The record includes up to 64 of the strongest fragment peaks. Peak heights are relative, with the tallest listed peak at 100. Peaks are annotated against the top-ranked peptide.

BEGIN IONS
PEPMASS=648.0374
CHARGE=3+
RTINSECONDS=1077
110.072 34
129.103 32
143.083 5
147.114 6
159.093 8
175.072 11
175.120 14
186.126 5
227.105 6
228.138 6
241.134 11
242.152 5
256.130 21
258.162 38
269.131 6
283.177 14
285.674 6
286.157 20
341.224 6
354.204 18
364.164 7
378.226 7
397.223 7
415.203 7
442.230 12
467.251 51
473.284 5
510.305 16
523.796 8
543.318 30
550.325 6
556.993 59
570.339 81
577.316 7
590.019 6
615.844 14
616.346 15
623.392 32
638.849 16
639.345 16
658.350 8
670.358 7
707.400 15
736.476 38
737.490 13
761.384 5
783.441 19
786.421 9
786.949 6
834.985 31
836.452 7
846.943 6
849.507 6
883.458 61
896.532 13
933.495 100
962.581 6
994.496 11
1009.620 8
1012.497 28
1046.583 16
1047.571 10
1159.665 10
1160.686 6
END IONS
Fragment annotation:
933.495 → y8
570.339 → y5
556.993 → y15^3+
467.251 → y8^2+
110.072 → H immonium
623.392 → int(PGKNII)
834.985 → y15^2+
256.130 → b3-H2O
783.441 → b8
354.204 → y6^2+
510.305 → int(PGKNI)
1046.583 → y9
707.400 → y6
175.120 → y1
283.177 → int(PGK)
896.532 → b9
175.072 → b2
1159.665 → y10
1009.620 → b10
523.796 → y9^2+
670.358 → b7
836.452 → y7
364.164 → int(PEH)
397.223 → int(PGKN)
228.138 → int(NI)
341.224 → int(NII)
590.019 → y16^3+
227.105 → int(PE)
285.674 → y5^2+
242.152 → int(QI)
473.284 → y4
186.126 → int(GK)
Proposed peptides:
#1 SSVPGKNIIIPEHPGQIR (prob. 99%)
Modifications: none
Formula: C86H144N26O25
Calculated monoisotopic mass: 1941.0796 Da
Matched intensity: 58%
Protein: Threonine synthase (DEACI_0848, A0A8S0XAP4)
Position in protein: 398-415
Taxon: Acididesulfobacillus acetoxydans

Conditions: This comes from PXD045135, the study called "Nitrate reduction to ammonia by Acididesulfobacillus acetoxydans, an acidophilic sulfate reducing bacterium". The sample analysed here came from Acididesulfobacillus acetoxydans. The sample: strain: DSM 29876; material: cells; medium: anoxic basal medium with glycerol and yeast extract; time: mid-exponential phase; treatment: sulfate as electron acceptor (20 mM sulfate). The digest was prepared with trypsin. Fragmentation: HCD; instrument: Orbitrap Exploris 480.